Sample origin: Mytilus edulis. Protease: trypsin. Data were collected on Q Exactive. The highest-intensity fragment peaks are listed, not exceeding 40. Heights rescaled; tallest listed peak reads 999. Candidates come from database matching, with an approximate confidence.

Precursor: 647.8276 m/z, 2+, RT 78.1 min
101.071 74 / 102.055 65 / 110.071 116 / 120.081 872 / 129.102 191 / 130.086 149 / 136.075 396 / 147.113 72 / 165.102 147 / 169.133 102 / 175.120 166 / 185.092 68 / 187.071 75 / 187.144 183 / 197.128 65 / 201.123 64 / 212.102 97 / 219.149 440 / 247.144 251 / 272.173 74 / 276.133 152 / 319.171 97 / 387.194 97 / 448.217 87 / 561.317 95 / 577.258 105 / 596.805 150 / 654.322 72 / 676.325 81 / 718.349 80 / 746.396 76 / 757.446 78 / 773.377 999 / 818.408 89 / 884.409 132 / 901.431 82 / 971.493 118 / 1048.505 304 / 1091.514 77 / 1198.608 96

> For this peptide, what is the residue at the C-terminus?
It is arginine (R).

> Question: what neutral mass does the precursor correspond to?
The m/z less the proton mass (1.00728), all multiplied by 2, is 1293.641 Da.

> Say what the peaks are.
y1 +R = 175.120 | y3 +SG = 319.171 | y4 +E = 448.217 | y5 +E = 577.258 | y6 +V = 676.325 | y7 +P = 773.377 | y7 2+ = 387.194 | y8 +Q = 901.431 | y9 +F = 1048.505 | b2 +FV = 247.144 | y8-NH3 = 884.409 | a2 = 219.149 | internal-PV-CO = 169.133 | internal-PV = 197.128 | internal-FQ = 276.133 | immonium Q = 101.071 | immonium E = 102.055 | immonium F = 120.081

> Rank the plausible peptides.
FVFQPVEESGR
Match confidence: 99%

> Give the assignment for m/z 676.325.
Peak at m/z 676.325, assigned y6: the last 6 residues (VEESGR), charge 1+.

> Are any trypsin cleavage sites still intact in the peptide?
The peptide contains none.